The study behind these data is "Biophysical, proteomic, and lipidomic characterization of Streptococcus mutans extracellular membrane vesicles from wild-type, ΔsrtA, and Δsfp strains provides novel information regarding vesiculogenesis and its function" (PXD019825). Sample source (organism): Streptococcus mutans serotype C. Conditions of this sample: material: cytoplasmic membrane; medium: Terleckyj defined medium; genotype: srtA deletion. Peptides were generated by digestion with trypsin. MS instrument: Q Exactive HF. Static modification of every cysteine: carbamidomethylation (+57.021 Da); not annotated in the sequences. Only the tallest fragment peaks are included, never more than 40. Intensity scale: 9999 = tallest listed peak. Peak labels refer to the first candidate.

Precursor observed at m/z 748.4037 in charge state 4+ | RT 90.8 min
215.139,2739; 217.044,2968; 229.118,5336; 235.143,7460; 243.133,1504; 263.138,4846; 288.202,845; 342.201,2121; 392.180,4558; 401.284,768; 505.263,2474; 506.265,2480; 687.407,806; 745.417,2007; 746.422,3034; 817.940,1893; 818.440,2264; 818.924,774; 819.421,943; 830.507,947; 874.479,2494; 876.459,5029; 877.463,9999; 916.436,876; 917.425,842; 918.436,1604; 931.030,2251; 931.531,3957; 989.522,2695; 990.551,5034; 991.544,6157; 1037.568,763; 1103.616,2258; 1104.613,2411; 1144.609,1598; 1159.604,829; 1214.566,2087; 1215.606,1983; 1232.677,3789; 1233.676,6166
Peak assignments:
- y8, 830.507
- y15²⁺, 817.940
- y16²⁺, 874.479
- y17²⁺, 931.030
- y19²⁺, 1037.568
- y21²⁺, 1159.604
- b2, 229.118
- b3, 342.201
- b8, 917.425
- y22-NH3²⁺, 1215.606
- y15²⁺ iso1, 818.440
- y17²⁺ iso1, 931.531
Assignment: DILTTEDENVIIAQYKDQATALNGVKK [fairly confident]
PTMs: none
Calculated monoisotopic mass: 2989.5608 Da
Precursor error: +8.3 ppm
Share of listed intensity explained: 23%
Backbone bonds with an ion: 8 of 26
Protein: Phosphoribosylaminoimidazole-succinocarboxamide synthase (purC, Q8DWL6)
Measured neutral mass: 2989.586 Da
Residues the ladder does not order: D1-I2, T4-E6, D7-E8, N9-V10, A13-A19, T20-K27
Further peaks fit a co-eluting peptide: YVELIMQTDIIR/2 at m/z 747.41, with b2 263.138, y2 288.202, b3 392.180, y3 401.284, b4 505.263, y6 745.417, y7 876.459